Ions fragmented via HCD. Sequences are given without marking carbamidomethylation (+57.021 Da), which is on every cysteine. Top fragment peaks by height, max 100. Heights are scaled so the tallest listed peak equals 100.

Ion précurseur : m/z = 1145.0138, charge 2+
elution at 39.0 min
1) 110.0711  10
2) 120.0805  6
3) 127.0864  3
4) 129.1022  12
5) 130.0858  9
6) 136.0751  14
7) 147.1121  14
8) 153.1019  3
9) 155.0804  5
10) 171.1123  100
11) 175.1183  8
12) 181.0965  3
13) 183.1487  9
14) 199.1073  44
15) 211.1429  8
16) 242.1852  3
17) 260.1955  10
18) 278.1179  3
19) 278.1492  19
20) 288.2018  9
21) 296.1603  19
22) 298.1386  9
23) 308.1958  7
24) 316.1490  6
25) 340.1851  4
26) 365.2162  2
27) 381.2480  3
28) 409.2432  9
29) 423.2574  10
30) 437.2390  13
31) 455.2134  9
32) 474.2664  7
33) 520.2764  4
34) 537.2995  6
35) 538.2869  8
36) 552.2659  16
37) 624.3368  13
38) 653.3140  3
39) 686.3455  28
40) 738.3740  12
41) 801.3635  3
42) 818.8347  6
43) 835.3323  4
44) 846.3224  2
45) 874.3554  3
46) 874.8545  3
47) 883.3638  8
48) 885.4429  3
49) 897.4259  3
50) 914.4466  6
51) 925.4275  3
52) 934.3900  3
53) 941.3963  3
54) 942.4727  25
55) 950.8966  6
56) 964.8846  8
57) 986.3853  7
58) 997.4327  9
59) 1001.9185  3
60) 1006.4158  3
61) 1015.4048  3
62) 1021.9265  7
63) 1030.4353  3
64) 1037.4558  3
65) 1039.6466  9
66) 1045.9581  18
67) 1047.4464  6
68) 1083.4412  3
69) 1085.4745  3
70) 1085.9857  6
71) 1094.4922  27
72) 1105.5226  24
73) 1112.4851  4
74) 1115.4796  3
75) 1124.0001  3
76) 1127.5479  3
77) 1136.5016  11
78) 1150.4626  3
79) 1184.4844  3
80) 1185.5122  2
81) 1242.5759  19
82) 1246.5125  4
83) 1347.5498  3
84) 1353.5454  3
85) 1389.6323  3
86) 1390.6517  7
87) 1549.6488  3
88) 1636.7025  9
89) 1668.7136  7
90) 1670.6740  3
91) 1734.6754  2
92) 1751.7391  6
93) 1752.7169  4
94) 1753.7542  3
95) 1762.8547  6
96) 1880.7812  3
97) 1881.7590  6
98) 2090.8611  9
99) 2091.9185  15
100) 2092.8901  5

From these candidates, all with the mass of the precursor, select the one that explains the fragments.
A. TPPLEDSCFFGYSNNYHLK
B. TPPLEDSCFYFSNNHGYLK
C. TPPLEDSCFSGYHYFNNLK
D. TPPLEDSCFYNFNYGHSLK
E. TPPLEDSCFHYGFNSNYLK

E
Count of matched b and y ions: 17 for A, 18 for B, 17 for C, 17 for D and 27 for E.

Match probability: 0.99
What each peak is: 171.1123 -> a2; 199.1073 -> b2; 1094.4922 -> y18^2; 942.4727 -> y8; 1105.5226 -> y9; 296.1603 -> b3; 278.1492 -> b3-18; 1242.5759 -> y10; 1045.9581 -> y17^2; 552.2659 -> internal-PPLED; 136.0751 -> imm Y; 147.1121 -> y1; 437.2390 -> internal-PPLE; 624.3368 -> y5; 738.3740 -> y6; 129.1022 -> y1-18; 1136.5016 -> prec-17^2; 423.2574 -> y3; 260.1955 -> y2; 110.0711 -> imm H; 130.0858 -> y1-17; 997.4327 -> y16^2; 183.1487 -> internal-PL-28; 409.2432 -> b4; 455.2134 -> internal-PLED; 1636.7025 -> y13; 211.1429 -> internal-PL; 538.2869 -> b5; 308.1958 -> internal-PPL; 537.2995 -> y4; 1751.7391 -> y14; 1047.4464 -> b9; 1085.9857 -> y18-17^2; 120.0805 -> imm F; 340.1851 -> internal-PLE; 1752.7169 -> b15; 520.2764 -> b5-18; 1347.5498 -> b11; 381.2480 -> a4; 1184.4844 -> b10; 181.0965 -> b2-18; 925.4275 -> y8-17; 1389.6323 -> y11; 885.4429 -> y7; 653.3140 -> b6; 242.1852 -> y2-18; 1015.4048 -> b17^2; 1037.4558 -> y17-17^2; 1085.4745 -> y18-18^2; 1006.4158 -> b17-18^2; 1880.7812 -> y15